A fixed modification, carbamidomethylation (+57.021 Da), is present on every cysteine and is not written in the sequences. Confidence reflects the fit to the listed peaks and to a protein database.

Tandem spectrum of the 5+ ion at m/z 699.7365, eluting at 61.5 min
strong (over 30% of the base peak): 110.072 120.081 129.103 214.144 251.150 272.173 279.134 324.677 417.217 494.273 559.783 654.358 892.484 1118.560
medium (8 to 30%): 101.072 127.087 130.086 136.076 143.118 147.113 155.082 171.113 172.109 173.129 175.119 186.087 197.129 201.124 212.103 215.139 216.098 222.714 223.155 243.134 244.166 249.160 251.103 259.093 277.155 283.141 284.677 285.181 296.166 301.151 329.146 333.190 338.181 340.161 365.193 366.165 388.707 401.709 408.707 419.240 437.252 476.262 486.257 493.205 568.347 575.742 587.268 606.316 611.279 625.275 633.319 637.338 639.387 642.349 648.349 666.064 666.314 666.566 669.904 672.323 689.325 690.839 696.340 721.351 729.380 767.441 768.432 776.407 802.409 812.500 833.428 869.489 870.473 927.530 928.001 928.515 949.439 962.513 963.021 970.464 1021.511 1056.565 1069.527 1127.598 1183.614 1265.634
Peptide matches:
1) HLSVGPGQGPGSAVDEHQDNVFFPSGRPPHLEE with an M+1 precursor	high, 90%
Molecular formula: C153H225N45O50
Theoretical neutral mass: 3492.6447 Da
Explained intensity: 42%
Protein match: NHS-like protein 3 (NHSL3, Q9P206)
Precursor neutral mass: 3493.646 Da (M+1 peak)
Peak assignments: [(101.072, "imm(Q)"), (110.072, "imm(H)"), (120.081, "imm(F)"), (212.103, "int. GPG"), (216.098, "int. GSA"), (223.155, "a2"), (251.150, "b2"), (259.093, "y2-H2O"), (283.141, "int. PGQ"), (296.166, "b6^2"), (324.677, "b7^2"), (329.146, "int. DNV"), (338.181, "b3"), (340.161, "int. GPGQ"), (388.707, "b8^2"), (408.707, "b9-NH3^2"), (417.217, "b9^2"), (419.240, "b4-H2O"), (437.252, "b4"), (476.262, "b5-H2O"), (494.273, "b5"), (559.783, "y10^2"), (633.319, "y11^2"), (648.349, "b7"), (721.351, "y6"), (776.407, "b8"), (833.428, "b9"), (949.439, "y26^3"), (1021.511, "y9"), (1118.560, "y10"), (1265.634, "y11")]

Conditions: Organism: Homo sapiens. Recorded for this sample: material: kidney tissue; method: LC-MS/MS, Q Exactive HF. For these spectra the fragmentation method was HCD.